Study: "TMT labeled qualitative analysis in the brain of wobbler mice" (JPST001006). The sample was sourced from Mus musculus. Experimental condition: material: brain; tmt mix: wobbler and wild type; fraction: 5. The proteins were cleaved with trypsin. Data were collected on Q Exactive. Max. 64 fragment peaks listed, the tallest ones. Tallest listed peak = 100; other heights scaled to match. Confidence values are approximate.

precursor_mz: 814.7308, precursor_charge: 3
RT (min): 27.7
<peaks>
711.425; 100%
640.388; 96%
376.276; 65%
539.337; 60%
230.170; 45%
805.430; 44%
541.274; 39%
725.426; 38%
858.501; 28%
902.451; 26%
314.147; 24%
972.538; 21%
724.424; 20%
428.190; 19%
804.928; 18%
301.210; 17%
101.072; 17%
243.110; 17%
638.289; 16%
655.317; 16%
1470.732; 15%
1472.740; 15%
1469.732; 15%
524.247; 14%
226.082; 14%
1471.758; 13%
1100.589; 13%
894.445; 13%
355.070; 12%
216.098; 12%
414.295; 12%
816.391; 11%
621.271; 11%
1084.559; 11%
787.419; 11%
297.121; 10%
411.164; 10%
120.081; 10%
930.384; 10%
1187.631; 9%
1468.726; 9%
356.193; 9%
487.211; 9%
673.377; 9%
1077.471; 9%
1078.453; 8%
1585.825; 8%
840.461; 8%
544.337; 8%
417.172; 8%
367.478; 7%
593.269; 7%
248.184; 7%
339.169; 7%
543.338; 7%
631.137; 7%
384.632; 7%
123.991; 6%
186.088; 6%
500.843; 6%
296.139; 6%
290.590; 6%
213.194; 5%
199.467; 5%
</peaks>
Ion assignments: 376.276 [y1], 539.337 [y2], 640.388 [y3], 711.425 [y4], 858.501 [y5], 972.538 [y6], 1100.589 [y7], 1187.631 [y8], 894.445 [y14++], 186.088 [b2], 314.147 [b3], 428.190 [b4], 541.274 [b5], 655.317 [b6], 296.139 [b3-H2O], 297.121 [b3-NH3], 411.164 [b4-NH3], 524.247 [b5-NH3], 638.289 [b6-NH3], 216.098 [int. SQ], 243.110 [int. QN], 356.193 [int. QNI], 417.172 [int. SSQN], 101.072 [immonium Q], 120.081 [immonium F], 230.170 [whole tag]
Best candidate: NAQNINPSSSQNSQNFATYK[+229.1629] (firm)
Mods: a TMT 6/10/11-plex tag on K20
Molecular formula: C100[13C]4H161N30[15N]O37
Precursor mass error: -2.8 ppm
Matched intensity: 60%
Cleavages seen: 13 of 19
Protein: Glutamate receptor 2 (Gria2, P23819)
Position in protein: 851-870
Neutral mass: 2441.171 Da